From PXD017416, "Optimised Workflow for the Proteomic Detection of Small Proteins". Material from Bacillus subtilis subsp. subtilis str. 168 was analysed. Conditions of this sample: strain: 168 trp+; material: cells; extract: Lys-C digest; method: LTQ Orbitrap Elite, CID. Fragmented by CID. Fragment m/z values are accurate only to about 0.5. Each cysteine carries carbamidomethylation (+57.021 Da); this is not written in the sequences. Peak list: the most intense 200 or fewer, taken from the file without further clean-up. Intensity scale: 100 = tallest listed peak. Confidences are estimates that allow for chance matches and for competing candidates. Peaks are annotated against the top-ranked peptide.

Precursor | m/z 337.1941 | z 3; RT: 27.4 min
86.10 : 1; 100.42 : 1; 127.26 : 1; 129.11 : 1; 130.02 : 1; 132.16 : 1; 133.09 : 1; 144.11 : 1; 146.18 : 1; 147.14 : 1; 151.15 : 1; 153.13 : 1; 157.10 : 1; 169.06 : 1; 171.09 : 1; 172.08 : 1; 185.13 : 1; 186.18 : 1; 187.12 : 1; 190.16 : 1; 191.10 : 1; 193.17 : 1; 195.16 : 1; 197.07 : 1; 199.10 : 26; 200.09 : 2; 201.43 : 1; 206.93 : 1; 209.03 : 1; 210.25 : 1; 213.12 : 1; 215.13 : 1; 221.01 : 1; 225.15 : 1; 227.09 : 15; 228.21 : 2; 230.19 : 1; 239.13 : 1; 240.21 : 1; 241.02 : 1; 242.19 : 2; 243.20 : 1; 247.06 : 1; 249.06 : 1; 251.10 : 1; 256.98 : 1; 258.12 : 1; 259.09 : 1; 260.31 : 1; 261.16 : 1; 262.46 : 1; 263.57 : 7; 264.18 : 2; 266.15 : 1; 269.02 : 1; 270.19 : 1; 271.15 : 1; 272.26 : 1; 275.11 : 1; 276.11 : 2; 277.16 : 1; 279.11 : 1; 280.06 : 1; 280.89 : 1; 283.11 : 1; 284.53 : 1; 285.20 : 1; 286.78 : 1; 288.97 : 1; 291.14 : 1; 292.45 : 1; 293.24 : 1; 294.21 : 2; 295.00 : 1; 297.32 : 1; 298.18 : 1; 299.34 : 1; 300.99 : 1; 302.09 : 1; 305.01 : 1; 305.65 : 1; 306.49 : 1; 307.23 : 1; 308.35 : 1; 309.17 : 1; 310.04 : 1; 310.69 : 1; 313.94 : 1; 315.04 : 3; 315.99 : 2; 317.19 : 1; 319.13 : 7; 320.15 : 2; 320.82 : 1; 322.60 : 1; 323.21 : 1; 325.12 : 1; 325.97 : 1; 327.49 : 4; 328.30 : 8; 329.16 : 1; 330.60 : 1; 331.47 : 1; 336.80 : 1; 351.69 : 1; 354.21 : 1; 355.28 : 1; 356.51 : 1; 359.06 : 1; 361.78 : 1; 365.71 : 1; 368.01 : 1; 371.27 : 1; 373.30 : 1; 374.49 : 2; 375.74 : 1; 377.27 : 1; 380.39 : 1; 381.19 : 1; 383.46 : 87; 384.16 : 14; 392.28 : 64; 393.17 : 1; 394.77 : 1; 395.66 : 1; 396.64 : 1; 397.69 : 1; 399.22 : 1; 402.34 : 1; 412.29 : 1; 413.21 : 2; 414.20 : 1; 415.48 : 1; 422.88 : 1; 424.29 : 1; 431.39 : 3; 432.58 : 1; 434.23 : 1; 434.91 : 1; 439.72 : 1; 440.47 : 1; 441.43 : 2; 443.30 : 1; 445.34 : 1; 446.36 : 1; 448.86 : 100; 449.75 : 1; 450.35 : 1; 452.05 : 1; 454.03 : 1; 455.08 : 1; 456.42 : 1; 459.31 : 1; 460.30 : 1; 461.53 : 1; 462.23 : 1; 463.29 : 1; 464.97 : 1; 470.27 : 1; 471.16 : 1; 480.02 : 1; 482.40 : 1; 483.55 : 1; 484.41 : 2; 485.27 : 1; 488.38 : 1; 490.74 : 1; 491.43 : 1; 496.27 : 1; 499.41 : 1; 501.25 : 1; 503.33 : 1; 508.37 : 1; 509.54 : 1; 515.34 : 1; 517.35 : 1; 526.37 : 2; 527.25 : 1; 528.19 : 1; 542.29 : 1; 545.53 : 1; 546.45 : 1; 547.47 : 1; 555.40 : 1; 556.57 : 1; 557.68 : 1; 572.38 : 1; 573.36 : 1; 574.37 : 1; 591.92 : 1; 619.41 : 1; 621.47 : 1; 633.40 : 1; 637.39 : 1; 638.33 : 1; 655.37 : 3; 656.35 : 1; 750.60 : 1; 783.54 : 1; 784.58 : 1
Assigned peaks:
ion	m/z
y2	276.11
y3	413.21
y4++	263.57
y5	655.37
y5++	328.30
y6++	392.28
y7++	448.86
b2	227.09
y5-H2O++	319.13
y6-H2O++	383.46
y6-NH3++	384.16
a2	199.10
y3 isotope	414.20
y5 isotope	656.35
Assignment: ILQELHEK
Assignment confidence: very high, 99%
Modified residues: none; Molecular formula: C45H76N12O14; Calculated monoisotopic mass: 1008.5604 Da; Mass error: +0.1 ppm; Share of listed intensity explained: 76%; Backbone bonds with an ion: 6 of 7; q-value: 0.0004; From protein: Putative adenine deaminase YerA (yerA, O34909); Taxon: Bacillus subtilis; Observed mass: 1008.560 Da; Order taken from the database: E7-K8